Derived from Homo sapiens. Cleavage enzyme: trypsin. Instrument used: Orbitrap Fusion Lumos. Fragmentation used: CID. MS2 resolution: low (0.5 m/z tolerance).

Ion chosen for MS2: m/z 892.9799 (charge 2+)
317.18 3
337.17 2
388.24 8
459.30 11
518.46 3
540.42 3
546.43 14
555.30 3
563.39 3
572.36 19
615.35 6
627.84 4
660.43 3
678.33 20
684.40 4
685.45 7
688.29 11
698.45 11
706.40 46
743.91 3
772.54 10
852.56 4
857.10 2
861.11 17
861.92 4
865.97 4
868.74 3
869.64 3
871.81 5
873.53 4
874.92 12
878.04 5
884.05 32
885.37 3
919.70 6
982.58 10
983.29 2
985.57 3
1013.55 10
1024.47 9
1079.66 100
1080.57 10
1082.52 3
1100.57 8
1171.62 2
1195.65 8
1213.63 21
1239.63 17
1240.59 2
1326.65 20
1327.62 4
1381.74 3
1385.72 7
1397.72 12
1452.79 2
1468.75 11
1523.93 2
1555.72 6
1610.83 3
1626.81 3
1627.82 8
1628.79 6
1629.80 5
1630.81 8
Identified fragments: 572.36 is y6+; 685.45 is y7+; 772.54 is y8+; 982.58 is y10+; 1079.66 is y11+; 540.42 is y11++; 1239.63 is y12+; 1326.65 is y13+; 1397.72 is y14+; 1468.75 is y15+; 317.18 is b1+; 388.24 is b2+; 459.30 is b3+; 546.43 is b4+; 706.40 is b5+; 1013.55 is b8+; 1100.57 is b9+; 1213.63 is b10+; 1381.74 is b12+; 1452.79 is b13+; 1523.93 is b14+; 1610.83 is b15+; 555.30 is y6-NH3+; 688.29 is b5-H2O+; 1082.52 is b9-H2O+; 1195.65 is b10-H2O+; 518.46 is a4+; 678.33 is a5+; 985.57 is a8+; 884.05 is precursor-H2O++; 1080.57 is y11+ isotope; 1240.59 is y12+ isotope; 1327.62 is y13+ isotope
Candidates, best first:
1. [TMT6plex]-SAASC[Carbamidomethyl]PPISLPAAASR (confidence 0.99)
PTMs: a TMT 6/10/11-plex tag on the N-terminus and carbamidomethylation on C5 | Molecular formula: C73[13C]4H130N21[15N]O24S | Theoretical neutral mass: 1783.9454 Da | Precursor mass error: -0.1 ppm | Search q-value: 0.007 | Termini: one end was not made by the enzyme